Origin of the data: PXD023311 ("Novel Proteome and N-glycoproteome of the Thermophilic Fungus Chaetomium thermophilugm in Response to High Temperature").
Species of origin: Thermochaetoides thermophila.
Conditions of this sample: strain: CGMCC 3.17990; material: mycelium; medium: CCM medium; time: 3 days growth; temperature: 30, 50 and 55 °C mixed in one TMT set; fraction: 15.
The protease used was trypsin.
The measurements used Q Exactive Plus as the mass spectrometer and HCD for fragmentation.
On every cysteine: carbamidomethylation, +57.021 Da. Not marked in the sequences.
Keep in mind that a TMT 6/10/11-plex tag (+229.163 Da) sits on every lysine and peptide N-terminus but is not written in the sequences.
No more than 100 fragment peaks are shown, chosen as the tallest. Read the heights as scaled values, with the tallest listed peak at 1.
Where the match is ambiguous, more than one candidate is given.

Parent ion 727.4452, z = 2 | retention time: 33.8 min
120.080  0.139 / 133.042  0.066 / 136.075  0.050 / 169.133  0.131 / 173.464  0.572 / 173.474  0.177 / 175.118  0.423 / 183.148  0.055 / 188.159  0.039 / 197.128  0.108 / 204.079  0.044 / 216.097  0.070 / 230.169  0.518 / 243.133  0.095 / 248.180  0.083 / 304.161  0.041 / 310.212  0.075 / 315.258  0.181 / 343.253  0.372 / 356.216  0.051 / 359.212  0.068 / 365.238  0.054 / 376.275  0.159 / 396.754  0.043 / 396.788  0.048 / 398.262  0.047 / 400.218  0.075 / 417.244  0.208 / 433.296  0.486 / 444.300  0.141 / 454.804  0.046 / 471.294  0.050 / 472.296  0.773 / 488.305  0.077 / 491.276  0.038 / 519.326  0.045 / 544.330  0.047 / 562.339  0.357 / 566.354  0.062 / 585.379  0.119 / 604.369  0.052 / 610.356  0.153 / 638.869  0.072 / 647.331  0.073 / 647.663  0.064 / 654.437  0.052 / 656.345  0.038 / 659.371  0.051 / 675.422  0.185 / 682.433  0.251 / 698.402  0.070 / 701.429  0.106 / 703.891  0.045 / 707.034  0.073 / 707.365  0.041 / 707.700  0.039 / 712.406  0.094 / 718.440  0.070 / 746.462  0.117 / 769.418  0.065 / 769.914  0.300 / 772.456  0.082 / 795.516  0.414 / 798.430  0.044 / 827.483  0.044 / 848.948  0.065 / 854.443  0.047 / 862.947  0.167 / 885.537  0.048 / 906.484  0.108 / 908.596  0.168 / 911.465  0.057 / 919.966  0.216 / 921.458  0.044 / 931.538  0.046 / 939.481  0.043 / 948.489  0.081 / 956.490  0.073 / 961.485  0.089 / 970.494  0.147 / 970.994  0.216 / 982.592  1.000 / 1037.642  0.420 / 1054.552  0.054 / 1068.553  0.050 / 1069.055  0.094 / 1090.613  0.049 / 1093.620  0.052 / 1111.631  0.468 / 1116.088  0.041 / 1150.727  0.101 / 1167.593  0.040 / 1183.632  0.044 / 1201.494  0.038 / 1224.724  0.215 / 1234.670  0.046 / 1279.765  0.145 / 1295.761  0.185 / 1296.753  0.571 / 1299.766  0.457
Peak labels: 175.118 [y1 +R]; 304.161 [y2 +E]; 417.244 [y3 +L]; 659.371 [y5 +LE]; 772.456 [y6 +I]; 885.537 [y7 +I]; 982.592 [y8 +P]; 1111.631 [y9 +E]; 343.253 [b1 +L]; 472.296 [b2 +E]; 682.433 [b4 +PI]; 795.516 [b5 +I]; 908.596 [b6 +L]; 1037.642 [b7 +E]; 1150.727 [b8 +L]; 1279.765 [b9 +E]; 400.218 [y3-NH3]; 1093.620 [y9-H2O]; 315.258 [a1]; 444.300 [a2]; 654.437 [a4]; 718.440 [p-H2O++]; 356.216 [internal ILE]; 566.354 [internal PIILE]; 230.169 [tag ion]
Leading candidate: LEPIILELER
Certainty: 99%
PTMs: only the fixed ones
Theoretical neutral mass: 1452.8755 Da
Matched intensity: 43%
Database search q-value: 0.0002
Protein: 6-phosphofructo-2-kinase/fructose-2, 6-bisphosphatase-like protein (CTHT_0028610, G0S7S1)
Residues: 394-403
Species: Chaetomium thermophilum
Observed mass: 1452.876 Da